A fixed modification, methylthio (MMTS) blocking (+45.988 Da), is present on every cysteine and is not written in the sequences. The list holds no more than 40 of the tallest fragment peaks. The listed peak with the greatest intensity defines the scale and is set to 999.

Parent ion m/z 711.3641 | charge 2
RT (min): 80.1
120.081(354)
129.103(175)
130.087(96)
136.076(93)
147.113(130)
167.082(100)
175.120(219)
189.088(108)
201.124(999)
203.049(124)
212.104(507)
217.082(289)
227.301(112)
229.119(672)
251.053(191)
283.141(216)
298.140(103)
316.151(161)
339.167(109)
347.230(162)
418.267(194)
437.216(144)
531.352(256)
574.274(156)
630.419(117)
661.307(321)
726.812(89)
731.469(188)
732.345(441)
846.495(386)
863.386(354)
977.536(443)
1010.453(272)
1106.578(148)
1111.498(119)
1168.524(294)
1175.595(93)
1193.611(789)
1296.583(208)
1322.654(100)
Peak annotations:
- 147.113: y1 +K
- 347.230: y3 +TV
- 418.267: y4 +A
- 531.352: y5 +L
- 630.419: y6 +V
- 731.469: y7 +T
- 846.495: y8 +D
- 977.536: y9 +M
- 1106.578: y10 +E
- 1193.611: y11 +S
- 1322.654: y12 +E
- 229.119: b2 +VE
- 316.151: b3 +S
- 129.103: y1-18
- 130.087: y1-17
- 1175.595: y11-18
- 298.140: b3-18
- 201.124: a2
- 189.088: internal ES-28
- 217.082: internal ES
Peptide: VESEMDTVLATVK
Certainty: high
Competing matches: none found
Error: +1.2 ppm; Explained intensity: 56%; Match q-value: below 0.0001

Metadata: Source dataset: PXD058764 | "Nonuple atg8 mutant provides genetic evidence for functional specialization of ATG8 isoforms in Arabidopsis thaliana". The sample material stems from Arabidopsis thaliana. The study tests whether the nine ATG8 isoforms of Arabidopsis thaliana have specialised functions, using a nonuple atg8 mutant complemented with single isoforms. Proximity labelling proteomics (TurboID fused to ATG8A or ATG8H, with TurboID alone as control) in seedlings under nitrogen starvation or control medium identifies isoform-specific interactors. The sample: strain: Col-0; material: seedlings, 7-day-old; extract: streptavidin pull-down of biotinylated proteins, on-bead trypsin digest. Enzyme used for proteolysis: trypsin. The peptide ions were fragmented by HCD; the mass spectrometer was Orbitrap Exploris 480.